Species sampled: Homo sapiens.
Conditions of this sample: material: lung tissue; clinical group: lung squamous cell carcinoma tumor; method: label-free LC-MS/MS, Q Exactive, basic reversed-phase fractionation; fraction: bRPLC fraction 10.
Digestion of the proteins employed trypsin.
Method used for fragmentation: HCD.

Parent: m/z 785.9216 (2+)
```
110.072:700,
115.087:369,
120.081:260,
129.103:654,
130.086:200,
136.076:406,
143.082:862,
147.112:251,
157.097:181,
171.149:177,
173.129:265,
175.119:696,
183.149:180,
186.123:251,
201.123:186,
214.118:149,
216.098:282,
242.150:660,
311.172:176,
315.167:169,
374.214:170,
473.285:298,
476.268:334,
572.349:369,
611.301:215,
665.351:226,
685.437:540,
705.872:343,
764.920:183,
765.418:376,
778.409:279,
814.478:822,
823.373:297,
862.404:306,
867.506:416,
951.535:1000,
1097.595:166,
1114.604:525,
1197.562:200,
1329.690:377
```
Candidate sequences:
1. [Carbamyl]-VVSQYHELVVQAR	high
Mods: carbamylation on the N-terminus
Chemical formula: C69H111N21O21
Theoretical neutral mass: 1569.8263 Da
Backbone bonds with an ion: 10 of 12
Protein: MICOS complex subunit MIC60 (IMMT, Q16891)
Protein positions: 354-366
Order not fixed by the main ion series: S3-Q4, Q11-A12
Peak annotations: 110.072 is imm(H) | 115.087 is a1 | 136.076 is imm(Y) | 143.082 is b1 | 175.119 is y1 | 216.098 is internal SQ | 242.150 is b2 | 311.172 is b3-H2O | 315.167 is internal VSQ | 374.214 is y3 | 473.285 is y4 | 476.268 is y8 2+ | 572.349 is y5 | 665.351 is y11 2+ | 685.437 is y6 | 705.872 is y12-H2O 2+ | 814.478 is y7 | 951.535 is y8 | 1114.604 is y9 | 1329.690 is y11